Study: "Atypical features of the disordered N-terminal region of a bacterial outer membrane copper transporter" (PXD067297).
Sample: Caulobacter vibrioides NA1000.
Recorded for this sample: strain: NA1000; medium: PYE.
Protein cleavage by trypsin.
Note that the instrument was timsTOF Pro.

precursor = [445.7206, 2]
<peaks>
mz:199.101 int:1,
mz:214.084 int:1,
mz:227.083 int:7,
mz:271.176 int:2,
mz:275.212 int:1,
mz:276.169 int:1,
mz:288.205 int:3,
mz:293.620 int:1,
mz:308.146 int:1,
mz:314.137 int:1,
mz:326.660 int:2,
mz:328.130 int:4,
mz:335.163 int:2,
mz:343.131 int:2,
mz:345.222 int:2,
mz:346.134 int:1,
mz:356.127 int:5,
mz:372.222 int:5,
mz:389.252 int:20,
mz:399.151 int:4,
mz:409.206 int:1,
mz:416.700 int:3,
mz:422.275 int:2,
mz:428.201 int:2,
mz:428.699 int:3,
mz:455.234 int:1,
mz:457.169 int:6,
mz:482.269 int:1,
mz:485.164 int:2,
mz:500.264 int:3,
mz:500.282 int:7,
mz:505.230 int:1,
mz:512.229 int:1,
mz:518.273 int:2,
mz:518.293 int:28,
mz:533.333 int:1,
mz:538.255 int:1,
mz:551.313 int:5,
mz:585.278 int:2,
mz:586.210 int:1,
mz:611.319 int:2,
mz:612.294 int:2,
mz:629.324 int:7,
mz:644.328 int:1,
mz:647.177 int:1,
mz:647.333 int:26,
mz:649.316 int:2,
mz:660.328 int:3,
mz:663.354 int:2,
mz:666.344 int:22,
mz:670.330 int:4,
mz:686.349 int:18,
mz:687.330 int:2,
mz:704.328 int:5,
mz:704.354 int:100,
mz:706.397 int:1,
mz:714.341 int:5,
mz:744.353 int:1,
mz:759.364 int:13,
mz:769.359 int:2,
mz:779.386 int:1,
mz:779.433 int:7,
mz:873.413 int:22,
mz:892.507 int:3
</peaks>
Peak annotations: 271.176 y(2)-NH3, 288.205 y(2), 372.222 y(3)-NH3, 389.252 y(3), 500.282 y(4)-H2O, 518.293 y(4), 629.324 y(5)-H2O, 647.333 y(5), 686.349 y(6)-H2O, 687.330 y(6)-NH3, 704.354 y(6)
Peptide: WGEETLR
ID confidence: 0.99
Modifications: none | Calculated monoisotopic mass: 889.4294 Da | Mass error: -3.1 ppm | Backbone bonds with an ion: 5 of 6 | Organism: Caulobacter vibrioides | Neutral mass: 889.427 Da | Order not shown by the fragments: L6-R7